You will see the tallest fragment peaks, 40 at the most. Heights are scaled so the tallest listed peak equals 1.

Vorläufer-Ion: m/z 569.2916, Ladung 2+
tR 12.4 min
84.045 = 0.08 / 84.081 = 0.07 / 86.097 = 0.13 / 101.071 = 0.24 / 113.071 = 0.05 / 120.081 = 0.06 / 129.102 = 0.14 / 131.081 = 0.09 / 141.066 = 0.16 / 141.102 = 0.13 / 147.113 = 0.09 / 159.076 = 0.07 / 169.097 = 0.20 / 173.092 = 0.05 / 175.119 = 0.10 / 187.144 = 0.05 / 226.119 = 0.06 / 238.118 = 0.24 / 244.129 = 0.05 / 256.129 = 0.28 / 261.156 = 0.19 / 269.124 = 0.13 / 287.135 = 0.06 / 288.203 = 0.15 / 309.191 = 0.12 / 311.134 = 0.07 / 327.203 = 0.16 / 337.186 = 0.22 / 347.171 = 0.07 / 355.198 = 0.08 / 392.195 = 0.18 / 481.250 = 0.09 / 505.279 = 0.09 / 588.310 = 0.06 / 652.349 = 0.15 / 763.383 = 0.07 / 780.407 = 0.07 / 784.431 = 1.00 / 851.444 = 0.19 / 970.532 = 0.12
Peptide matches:
  GTQAQFLMNK (almost certain, 98%)
Molecular formula: C49H80N14O15S; Precursor mass error: +3.4 ppm; Matched intensity: 42%; Observed mass: 1136.569 Da; Residues the ladder does not order: G1-T2
Fragment ions:
84.05,imm. Q-NH3
84.08,imm. K-NH3
86.10,imm. L/I
101.07,imm. Q
120.08,imm. F
129.10,y1-H2O
131.08,a2
141.07,b2-H2O
147.11,y1
159.08,b2
244.13,y2-NH3
261.16,y2
269.12,b3-H2O
287.14,b3
347.17,int AQF
392.20,y3
505.28,y4
652.35,y5
763.38,y6-NH3
780.41,y6
851.44,y7

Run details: Cells grown in liquid culture; proteins loaded on SP3 beads, reduced, alkylated and trypsin-digested; peptides analysed by shotgun LC-MS/MS on a Q Exactive HF. Recorded for this sample: organism: unclassified Chromatiaceae bacterium; strain: isolate SS13; material: cells. Protease used: trypsin. Instrument: Q Exactive HF.